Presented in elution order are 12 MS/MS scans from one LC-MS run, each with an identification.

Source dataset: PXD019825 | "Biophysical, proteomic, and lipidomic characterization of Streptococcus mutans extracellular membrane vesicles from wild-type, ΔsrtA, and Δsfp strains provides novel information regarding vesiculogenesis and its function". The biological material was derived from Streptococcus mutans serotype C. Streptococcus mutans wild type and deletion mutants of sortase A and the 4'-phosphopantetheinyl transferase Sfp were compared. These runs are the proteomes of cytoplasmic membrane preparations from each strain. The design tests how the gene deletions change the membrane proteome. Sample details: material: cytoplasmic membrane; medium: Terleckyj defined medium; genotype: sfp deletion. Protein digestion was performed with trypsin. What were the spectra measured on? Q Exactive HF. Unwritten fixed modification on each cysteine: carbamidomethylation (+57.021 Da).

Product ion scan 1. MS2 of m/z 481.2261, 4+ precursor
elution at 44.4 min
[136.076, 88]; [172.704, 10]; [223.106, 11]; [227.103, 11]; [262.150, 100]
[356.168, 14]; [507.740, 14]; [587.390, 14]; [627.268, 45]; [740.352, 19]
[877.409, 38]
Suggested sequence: YSNPEVAFHHISYDSR (confidence 0.90)
Peak identities:
imm(Y): 136.08
a2+: 223.11
y2+: 262.15
int. AFH: 356.17
y8++: 507.74
y5+: 627.27
y6+: 740.35
y7+: 877.41

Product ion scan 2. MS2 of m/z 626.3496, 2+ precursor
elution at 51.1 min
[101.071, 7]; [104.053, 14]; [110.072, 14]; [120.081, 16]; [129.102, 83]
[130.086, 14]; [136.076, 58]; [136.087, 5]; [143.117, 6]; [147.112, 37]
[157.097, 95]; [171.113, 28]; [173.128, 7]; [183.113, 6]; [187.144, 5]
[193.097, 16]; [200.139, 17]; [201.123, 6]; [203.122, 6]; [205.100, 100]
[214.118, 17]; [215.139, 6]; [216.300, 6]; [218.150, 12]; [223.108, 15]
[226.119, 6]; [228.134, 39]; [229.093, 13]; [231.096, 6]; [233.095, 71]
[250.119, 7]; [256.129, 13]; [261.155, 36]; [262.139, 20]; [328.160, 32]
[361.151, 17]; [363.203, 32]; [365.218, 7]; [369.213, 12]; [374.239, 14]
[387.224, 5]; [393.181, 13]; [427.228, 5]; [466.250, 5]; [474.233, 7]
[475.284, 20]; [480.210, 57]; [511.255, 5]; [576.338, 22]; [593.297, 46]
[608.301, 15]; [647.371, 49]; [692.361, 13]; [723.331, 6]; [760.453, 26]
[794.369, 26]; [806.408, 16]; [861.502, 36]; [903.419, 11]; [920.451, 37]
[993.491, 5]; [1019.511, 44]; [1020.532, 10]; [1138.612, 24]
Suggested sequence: LGGYTIATTINK (confidence 0.99)
Peak identities:
y1-H2O+: 129.10
y1-NH3+: 130.09
imm(Y): 136.08
a2+: 143.12
y1+: 147.11
b2+: 171.11
a3+: 200.14
b3+: 228.13
y2+: 261.16
y3+: 374.24
int. TIAT: 387.22
b5-H2O+: 474.23
y4+: 475.28
y5+: 576.34
y6+: 647.37
y7+: 760.45
y8+: 861.50
y11+: 1138.61
Looks chimeric with: TMVNNVISMDK [z=2] - b2+ 233.10, y2+ 262.14, y3+ 393.18, y4+ 480.21, y5+ 593.30, y6+ 692.36, y7+ 806.41, y8+ 920.45, y9+ 1019.51

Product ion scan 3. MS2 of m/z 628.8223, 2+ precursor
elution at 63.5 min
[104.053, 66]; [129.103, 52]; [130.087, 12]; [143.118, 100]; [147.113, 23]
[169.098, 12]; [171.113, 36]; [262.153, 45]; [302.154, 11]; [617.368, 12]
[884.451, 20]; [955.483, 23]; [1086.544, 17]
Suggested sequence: GIMATCYVTLK (confidence 0.90)
Peak identities:
imm(M): 104.05
y1-H2O+: 129.10
y1-NH3+: 130.09
a2+: 143.12
y1+: 147.11
b2+: 171.11
b3+: 302.15
y7+: 884.45
y8+: 955.48
y9+: 1086.54

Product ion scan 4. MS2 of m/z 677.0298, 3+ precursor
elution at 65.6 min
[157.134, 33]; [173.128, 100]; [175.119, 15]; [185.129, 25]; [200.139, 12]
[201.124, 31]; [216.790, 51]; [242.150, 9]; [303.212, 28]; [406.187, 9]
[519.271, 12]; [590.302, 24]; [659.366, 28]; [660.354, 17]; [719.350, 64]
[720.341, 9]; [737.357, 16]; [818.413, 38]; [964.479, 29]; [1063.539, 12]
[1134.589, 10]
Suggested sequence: ALGLKGKDDAELVEALCAR (confidence 0.90)
Peak identities:
a2+: 157.13
y1+: 175.12
b2+: 185.13
b3+: 242.15
y3+: 406.19
y4+: 519.27
y5+: 590.30
y6+: 719.35
y7+: 818.41

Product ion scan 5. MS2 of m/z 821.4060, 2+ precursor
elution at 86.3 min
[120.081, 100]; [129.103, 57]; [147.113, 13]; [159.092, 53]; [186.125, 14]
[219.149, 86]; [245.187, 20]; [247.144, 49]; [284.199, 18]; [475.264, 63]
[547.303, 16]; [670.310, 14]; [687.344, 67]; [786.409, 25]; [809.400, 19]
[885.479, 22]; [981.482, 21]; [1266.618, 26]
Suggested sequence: VFEGDLTAFDGETLK (confidence 0.90)
Peak identities:
imm(F): 120.08
y1-H2O+: 129.10
y1+: 147.11
a2+: 219.15
b2+: 247.14
y5+: 547.30
y7+: 809.40
y9+: 981.48
y12+: 1266.62
Looks chimeric with: GAVKVEADANGWETFVVPDSVGGR [z=3] - y5+ 475.26, y7+ 687.34, y8+ 786.41, y9+ 885.48

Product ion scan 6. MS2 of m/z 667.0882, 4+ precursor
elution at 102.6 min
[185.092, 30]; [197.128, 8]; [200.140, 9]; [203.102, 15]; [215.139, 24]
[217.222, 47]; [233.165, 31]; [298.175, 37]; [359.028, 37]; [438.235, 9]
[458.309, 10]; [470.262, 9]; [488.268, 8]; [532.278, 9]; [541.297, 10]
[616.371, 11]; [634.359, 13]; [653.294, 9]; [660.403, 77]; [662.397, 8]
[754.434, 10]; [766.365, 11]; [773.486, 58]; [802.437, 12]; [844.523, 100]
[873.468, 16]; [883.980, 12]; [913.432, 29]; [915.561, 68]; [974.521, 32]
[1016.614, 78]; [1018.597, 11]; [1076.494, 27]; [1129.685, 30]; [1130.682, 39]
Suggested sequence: FLASHELDYIQM[Oxidation]QVTAADEALRK (confidence 0.90)
Peak identities:
y3-NH3++: 200.14
a2+: 233.17
y5+: 616.37
y7+: 802.44
y8+: 873.47
b8+: 913.43
y9+: 974.52
b9+: 1076.49

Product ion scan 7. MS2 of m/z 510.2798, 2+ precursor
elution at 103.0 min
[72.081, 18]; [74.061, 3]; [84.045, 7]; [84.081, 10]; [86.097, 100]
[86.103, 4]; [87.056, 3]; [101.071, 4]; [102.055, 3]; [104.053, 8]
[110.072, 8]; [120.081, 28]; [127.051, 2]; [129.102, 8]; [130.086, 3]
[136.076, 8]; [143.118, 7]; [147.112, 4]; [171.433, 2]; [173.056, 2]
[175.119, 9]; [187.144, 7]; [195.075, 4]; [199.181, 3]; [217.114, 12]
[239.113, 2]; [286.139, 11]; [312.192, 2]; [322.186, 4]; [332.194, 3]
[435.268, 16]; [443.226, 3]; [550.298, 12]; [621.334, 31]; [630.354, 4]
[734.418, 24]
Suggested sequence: GDILADLFR (confidence 0.99)
Peak identities:
imm(L/I): 86.10
imm(F): 120.08
b2+: 173.06
y1+: 175.12
b3+: 286.14
y2+: 322.19
y3+: 435.27
y4+: 550.30
y5+: 621.33
y6+: 734.42

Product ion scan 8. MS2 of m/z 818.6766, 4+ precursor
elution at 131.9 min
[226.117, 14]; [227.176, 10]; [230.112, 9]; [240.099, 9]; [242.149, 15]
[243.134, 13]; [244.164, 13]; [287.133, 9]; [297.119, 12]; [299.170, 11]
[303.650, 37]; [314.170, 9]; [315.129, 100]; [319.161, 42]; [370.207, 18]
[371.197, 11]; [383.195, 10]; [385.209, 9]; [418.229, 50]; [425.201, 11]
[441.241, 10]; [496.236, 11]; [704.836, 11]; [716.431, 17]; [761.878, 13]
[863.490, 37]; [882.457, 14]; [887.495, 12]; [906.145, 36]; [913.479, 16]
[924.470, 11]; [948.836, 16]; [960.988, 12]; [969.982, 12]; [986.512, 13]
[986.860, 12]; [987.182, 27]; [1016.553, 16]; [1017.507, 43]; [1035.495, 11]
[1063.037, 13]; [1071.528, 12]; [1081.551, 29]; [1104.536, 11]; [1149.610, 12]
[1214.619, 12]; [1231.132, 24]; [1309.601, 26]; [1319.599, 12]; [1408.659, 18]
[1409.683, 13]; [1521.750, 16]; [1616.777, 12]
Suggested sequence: GEQLEAAINALKNGEVLLVENTRFEDVDGK (confidence 0.90)
Peak identities:
a3+: 287.13
b3-H2O+: 297.12
int. AIN: 299.17
int. LEA: 314.17
b3+: 315.13
y3+: 319.16
int. AAIN: 370.21
int. LEAA: 385.21
y4+: 418.23
y12++: 704.84
y26+++: 948.84
y27+++: 986.51
y18++: 1017.51
y19++: 1081.55
y11+: 1309.60
y12+: 1408.66
y13+: 1521.75

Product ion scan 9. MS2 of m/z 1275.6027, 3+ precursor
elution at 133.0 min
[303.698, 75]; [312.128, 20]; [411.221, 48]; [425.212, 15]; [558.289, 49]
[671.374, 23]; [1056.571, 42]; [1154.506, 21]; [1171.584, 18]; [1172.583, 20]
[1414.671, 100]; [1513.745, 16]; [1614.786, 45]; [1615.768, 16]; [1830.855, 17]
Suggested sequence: NAGSIFGYNETPLTQEWSGSATVNEDGSLQLFYTK (confidence 0.90)
Peak identities:
b4-H2O+: 312.13
y3+: 411.22
b5-H2O+: 425.21
y4+: 558.29
y5+: 671.37
y9+: 1056.57
b11+: 1154.51
y10+: 1171.58
y10+ iso1: 1172.58
y12+: 1414.67
y13+: 1513.75
y14+: 1614.79

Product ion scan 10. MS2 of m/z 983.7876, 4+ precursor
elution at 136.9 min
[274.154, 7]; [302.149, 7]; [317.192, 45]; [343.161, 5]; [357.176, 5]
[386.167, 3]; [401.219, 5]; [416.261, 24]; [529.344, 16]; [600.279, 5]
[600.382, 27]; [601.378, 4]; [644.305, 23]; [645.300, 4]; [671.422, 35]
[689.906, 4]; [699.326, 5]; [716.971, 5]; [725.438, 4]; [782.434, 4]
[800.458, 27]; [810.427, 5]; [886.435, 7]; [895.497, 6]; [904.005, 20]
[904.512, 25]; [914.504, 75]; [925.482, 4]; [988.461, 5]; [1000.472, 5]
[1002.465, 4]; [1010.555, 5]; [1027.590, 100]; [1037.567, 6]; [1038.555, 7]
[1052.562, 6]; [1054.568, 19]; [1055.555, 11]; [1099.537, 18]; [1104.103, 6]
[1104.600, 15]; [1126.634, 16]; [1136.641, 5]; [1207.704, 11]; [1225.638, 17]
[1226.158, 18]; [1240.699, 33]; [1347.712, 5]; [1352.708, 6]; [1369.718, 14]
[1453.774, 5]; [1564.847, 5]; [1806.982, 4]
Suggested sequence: NKPLASDVNLKVVAQQTPGFVGADLENVLNEAALVAAR (confidence 0.90)
Peak identities:
int. PGF: 302.15
y3+: 317.19
int. ENV: 343.16
int. LEN: 357.18
int. NEAA: 386.17
int. PGFV: 401.22
y4+: 416.26
y5+: 529.34
y6+: 600.38
y7+: 671.42
b13++: 689.91
b14++: 725.44
y8+: 800.46
b17-NH3++: 895.50
b17++: 904.01
b17++ iso1: 904.51
y9+: 914.50
y10-NH3+: 1010.56
y10+: 1027.59
b10+: 1052.56
b20++: 1054.57
b21++: 1104.10
b24++: 1225.64
y12+: 1240.70
y13-NH3+: 1352.71
y13+: 1369.72
b17+: 1806.98

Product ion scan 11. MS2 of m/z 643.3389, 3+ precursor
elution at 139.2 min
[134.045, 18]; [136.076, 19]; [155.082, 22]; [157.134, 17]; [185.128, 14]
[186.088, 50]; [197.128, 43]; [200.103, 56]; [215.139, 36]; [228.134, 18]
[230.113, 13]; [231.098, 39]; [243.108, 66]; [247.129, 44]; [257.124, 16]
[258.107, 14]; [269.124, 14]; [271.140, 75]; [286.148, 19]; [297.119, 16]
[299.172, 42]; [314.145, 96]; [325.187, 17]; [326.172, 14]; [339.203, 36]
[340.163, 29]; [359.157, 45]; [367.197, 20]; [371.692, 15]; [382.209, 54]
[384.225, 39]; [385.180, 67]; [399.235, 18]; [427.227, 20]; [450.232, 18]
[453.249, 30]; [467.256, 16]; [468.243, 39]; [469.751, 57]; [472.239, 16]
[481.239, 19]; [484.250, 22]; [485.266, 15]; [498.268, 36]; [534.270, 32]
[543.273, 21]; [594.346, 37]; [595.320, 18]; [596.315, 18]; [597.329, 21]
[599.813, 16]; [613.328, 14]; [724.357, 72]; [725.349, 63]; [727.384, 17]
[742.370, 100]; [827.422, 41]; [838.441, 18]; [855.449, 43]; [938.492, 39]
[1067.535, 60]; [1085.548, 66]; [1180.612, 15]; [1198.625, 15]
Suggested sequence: QAAITQEITEIVAGANALD (confidence 0.99)
Peak identities:
y1+: 134.05
int. AI-CO: 157.13
int. AI: 185.13
int. AN: 186.09
int. IT-H2O: 197.13
b2+: 200.10
int. IT: 215.14
int. VAG: 228.13
int. TQ: 230.11
int. TE: 231.10
int. GAN: 243.11
y2+: 247.13
int. ANA: 257.12
int. QE: 258.11
b3+: 271.14
int. NAL: 299.17
int. AGAN: 314.15
int. TQE: 359.16
b4-NH3+: 367.20
b4+: 384.23
b5-H2O+: 467.26
b5-NH3+: 468.24
int. ITQE: 472.24
b5+: 485.27
b6-H2O+: 595.32
b6+: 613.33
b7-H2O+: 724.36
b7-NH3+: 725.35
b7+: 742.37
b8-NH3+: 838.44
b8+: 855.45
b9-H2O+: 938.49
b10-H2O+: 1067.54
b10+: 1085.55
b11-H2O+: 1180.61
b11+: 1198.63

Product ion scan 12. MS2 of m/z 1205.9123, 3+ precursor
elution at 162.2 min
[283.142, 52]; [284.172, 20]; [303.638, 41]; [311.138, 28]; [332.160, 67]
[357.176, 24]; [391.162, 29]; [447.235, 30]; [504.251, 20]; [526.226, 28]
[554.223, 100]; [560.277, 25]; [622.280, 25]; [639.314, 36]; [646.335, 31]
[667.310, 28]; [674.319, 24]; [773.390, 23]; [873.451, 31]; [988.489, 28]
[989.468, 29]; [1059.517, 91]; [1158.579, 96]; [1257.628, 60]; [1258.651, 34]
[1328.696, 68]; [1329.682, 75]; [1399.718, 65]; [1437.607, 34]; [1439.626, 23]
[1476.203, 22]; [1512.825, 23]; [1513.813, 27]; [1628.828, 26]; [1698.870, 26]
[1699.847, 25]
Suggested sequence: YFGGEIPAYVENVTDFDADLAAVVADNLAQYHK (confidence 0.90)
Peak identities:
a2+: 283.14
y2+: 284.17
b2+: 311.14
int. PAY: 332.16
int. GGEI: 357.18
int. FGGE: 391.16
y3+: 447.24
a5+: 526.23
b5+: 554.22
a6+: 639.31
y5+: 646.34
b6+: 667.31
y7+: 873.45
y8+: 988.49
y9+: 1059.52
y10+: 1158.58
y12+: 1328.70
y13+: 1399.72
y14+: 1512.83
y16+: 1698.87